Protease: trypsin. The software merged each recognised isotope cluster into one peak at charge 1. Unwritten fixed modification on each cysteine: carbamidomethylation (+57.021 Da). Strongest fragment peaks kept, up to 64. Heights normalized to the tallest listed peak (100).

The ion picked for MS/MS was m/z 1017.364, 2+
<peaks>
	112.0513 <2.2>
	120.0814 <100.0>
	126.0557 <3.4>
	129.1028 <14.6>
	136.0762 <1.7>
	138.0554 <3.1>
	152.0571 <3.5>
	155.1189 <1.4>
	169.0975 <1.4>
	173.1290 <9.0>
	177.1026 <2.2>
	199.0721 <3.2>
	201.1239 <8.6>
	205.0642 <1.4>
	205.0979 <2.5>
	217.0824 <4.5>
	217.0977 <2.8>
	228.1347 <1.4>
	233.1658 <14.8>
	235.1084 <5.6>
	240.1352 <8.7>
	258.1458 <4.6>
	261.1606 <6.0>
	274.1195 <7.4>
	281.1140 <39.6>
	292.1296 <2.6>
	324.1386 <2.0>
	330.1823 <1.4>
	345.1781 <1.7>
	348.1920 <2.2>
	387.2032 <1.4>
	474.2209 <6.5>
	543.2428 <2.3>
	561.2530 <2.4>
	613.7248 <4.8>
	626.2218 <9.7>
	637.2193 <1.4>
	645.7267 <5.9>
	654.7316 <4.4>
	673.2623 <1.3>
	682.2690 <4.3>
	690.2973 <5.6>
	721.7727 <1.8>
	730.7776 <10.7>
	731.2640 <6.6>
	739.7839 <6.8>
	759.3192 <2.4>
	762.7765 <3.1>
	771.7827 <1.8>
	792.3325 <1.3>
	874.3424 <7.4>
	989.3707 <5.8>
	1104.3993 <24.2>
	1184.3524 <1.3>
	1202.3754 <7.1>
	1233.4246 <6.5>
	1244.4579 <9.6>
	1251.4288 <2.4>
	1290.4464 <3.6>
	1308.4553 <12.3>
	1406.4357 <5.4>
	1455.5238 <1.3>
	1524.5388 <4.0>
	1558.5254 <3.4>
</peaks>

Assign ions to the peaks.
281.1140 y2, 258.1458 b2, 345.1781 b3, 474.2209 b4, 561.2530 b5, 690.2973 b6, 1202.3754 b10, 1406.4357 b12, 240.1352 b2-18, 543.2428 b5-18, 759.3192 b7-98, 874.3424 b8-98, 989.3707 b9-98, 1104.3993 b10-98, 1251.4288 b11-98, 626.2218 b11-98^2, 1308.4553 b12-98, 654.7316 b12-98^2, 1455.5238 b13-98, 771.7827 b14-98^2, 173.1290 internal-SL-28, 177.1026 internal-GF-28, 199.0721 internal-ES-18, 201.1239 internal-SL, 205.0642 internal-M[Oxidation]G, 205.0979 internal-GF, 217.0824 internal-ES, 217.0977 internal-FS-18, 233.1658 internal-LF-28, 235.1084 internal-FS, 261.1606 internal-LF, 274.1195 internal-GFS-18, 292.1296 internal-GFS, 330.1823 internal-FSL-18, 348.1920 internal-FSL, 120.0814 F immonium

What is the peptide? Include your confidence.
KESESES[Phospho]DDDM[Oxidation]GFSLFD
Conf.: 0.99

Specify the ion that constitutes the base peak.
m/z 120.0814 is labelled F immonium, which refers to the immonium ion of phenylalanine.

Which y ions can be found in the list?
y2.